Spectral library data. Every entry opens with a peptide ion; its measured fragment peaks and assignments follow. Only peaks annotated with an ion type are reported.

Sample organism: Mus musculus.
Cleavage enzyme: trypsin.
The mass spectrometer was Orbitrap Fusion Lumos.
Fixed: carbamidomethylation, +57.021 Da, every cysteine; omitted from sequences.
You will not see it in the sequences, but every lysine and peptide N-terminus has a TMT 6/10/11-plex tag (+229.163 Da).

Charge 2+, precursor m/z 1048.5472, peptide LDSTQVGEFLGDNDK
(230.170,1.000)[cleaved tag] (376.275,0.599)[y1] (774.418,0.503)[b5]
(458.280,0.501)[b2] (1223.609,0.345)[y9] (646.360,0.329)[b4]
(605.345,0.307)[y3] (777.392,0.220)[y5] (746.423,0.216)[a5]
(873.487,0.191)[b6] (930.506,0.171)[b7] (890.477,0.133)[y6]
(343.253,0.131)[b1] (1037.547,0.123)[y7] (545.311,0.119)[b3]
(491.301,0.114)[y2] (1059.550,0.109)[b8] (315.259,0.106)[a1]
(628.350,0.098)[b4-H2O] (1166.585,0.095)[y8] (1322.679,0.084)[y10]
Confidence: 0.99

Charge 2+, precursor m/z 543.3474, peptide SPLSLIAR
(769.492,1.000)[y7] (727.455,0.981)[b5] (230.169,0.870)[cleaved tag]
(614.370,0.772)[b4] (175.118,0.650)[y1] (317.201,0.606)[b1]
(289.207,0.377)[a1] (840.538,0.289)[b6] (596.360,0.252)[b4-H2O]
(699.460,0.232)[a5] (534.342,0.214)[parent-H2O(2+)] (709.443,0.204)[b5-H2O]
(229.129,0.199)[y2-NH3] (527.338,0.182)[b3] (411.259,0.165)[int PLSL]
(559.356,0.143)[y5] (158.092,0.115)[y1-NH3] (246.155,0.112)[y2]
(911.575,0.091)[b7] (211.143,0.090)[int PL] (183.149,0.076)[int PL-CO]
(586.376,0.074)[a4] (672.442,0.071)[y6] (752.466,0.070)[y7-NH3]
(499.343,0.069)[a3] (386.260,0.065)[a2] (524.342,0.064)[int PLSLI]
(472.323,0.061)[y4] (112.087,0.050)[immonium R-NH3] (342.212,0.048)[y3-NH3]
(314.206,0.042)[int LSL]
Confidence: 0.99

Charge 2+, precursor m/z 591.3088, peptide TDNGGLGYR
(736.372,1.000)[y7] (674.330,0.940)[b5] (230.170,0.796)[cleaved tag]
(844.435,0.721)[b7] (446.245,0.574)[b2] (175.119,0.543)[y1]
(136.075,0.403)[immonium Y] (759.419,0.324)[a6] (787.414,0.320)[b6]
(193.097,0.245)[int GY-CO] (378.177,0.239)[y3-NH3] (851.398,0.238)[y8]
(158.092,0.232)[y1-NH3] (321.155,0.182)[y2-NH3] (331.217,0.152)[b1]
(622.330,0.133)[y6] (719.347,0.133)[y7-NH3] (617.308,0.128)[b4]
(560.287,0.112)[b3] (646.334,0.106)[a5] (303.223,0.101)[a1]
(221.092,0.086)[int GY] (395.203,0.083)[y3] (834.372,0.080)[y8-NH3]
(657.304,0.079)[b5-NH3] (565.309,0.066)[y5] (491.262,0.059)[y4-NH3]
(229.093,0.054)[int NGG] (112.087,0.052)[immonium R-NH3] (816.442,0.042)[a7]
(826.425,0.037)[b7-H2O] (605.304,0.036)[y6-NH3]
Confidence: 0.99

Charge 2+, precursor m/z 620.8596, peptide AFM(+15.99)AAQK
(420.280,1.000)[a2] (230.170,0.885)[cleaved tag] (301.207,0.494)[b1]
(448.276,0.364)[b2] (729.445,0.342)[y5-CH4SO] (876.513,0.333)[y6-CH4SO]
(376.276,0.331)[y1] (646.408,0.312)[y4] (273.212,0.297)[a1]
(575.371,0.252)[y3] (504.334,0.249)[y2] (602.350,0.246)[b4-CH4SO]
(673.387,0.207)[b5-CH4SO] (531.312,0.195)[b3-CH4SO] (801.445,0.161)[b6-CH4SO]
(595.311,0.091)[b3] (629.382,0.054)[y4-NH3] (666.347,0.050)[b4]
Confidence: 0.99